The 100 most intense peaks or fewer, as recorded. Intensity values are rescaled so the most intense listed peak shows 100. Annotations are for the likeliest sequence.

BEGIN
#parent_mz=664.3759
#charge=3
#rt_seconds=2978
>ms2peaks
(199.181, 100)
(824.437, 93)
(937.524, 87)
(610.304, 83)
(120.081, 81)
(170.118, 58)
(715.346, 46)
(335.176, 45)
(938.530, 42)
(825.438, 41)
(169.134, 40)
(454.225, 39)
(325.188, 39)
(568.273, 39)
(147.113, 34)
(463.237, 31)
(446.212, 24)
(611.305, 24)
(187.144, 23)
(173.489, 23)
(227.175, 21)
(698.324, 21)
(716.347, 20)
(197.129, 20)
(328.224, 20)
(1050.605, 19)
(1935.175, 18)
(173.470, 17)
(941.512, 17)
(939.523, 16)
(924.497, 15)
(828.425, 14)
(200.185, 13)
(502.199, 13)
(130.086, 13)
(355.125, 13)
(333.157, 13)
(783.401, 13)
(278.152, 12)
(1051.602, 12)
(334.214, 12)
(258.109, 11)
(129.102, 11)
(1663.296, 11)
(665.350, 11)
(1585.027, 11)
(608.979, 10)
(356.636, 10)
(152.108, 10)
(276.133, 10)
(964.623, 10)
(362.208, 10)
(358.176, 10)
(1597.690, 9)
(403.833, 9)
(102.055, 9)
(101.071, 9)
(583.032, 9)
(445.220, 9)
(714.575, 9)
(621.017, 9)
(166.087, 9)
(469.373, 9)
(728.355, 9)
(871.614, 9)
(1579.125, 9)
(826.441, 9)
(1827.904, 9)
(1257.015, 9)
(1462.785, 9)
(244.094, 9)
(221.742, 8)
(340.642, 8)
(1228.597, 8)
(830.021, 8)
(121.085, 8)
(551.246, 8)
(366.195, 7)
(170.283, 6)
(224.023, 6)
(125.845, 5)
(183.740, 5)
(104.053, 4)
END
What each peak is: 147.113 y(1), 278.152 y(2), 335.176 y(3), 463.237 y(4), 610.304 y(5), 824.437 y(6), 937.524 y(7), 1050.605 y(8), 227.175 b(2), 941.512 b(8), 129.102 y(1)-H2O, 130.086 y(1)-NH3, 446.212 y(4)-NH3, 924.497 b(8)-NH3, 199.181 a(2), 169.134 int. PV-CO, 197.129 int. PV, 244.094 int. EN, 258.109 int. QE, 276.133 int. FQ, 325.188 int. PVQ, 328.224 int. LK[+86.0368], 333.157 int. FQG, 334.214 int. K[+86.0368]F-CO, 362.208 int. K[+86.0368]F, 568.273 int. PVQEN, 715.346 int. PVQENF, 101.071 Imm-Q, 102.055 Imm-E, 104.053 Imm-M, 120.081 Imm-F, 121.085 Imm-F 13C, 200.185 a(2) 13C, 611.305 y(5) 13C, 716.347 int. PVQENF 13C, 825.438 y(6) 13C, 826.441 y(6) 13C2, 938.530 y(7) 13C, 1051.602 y(8) 13C
Peptide matches: {"LLPVQENFLLK[+86.0368]FQGMK": "90%"}
Modified residues: hydroxyisobutyrylation on K11; Elemental formula: C94H151N21O24S; Monoisotopic mass: 1990.0962 Da; Precursor error: +4.9 ppm; Share of listed intensity explained: 68%; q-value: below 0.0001; Protein: Calretinin (Calb2, Q08331); Protein positions: 179-194; Neutral mass: 1990.106 Da

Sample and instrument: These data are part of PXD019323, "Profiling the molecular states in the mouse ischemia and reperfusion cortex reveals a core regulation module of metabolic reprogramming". Sampled organism(s): Mus musculus. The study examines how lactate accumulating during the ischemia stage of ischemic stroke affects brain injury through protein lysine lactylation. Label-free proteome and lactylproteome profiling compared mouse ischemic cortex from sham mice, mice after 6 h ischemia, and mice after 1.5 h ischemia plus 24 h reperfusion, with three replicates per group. Protein cleavage by trypsin. Run on Q Exactive Plus, fragmented with HCD.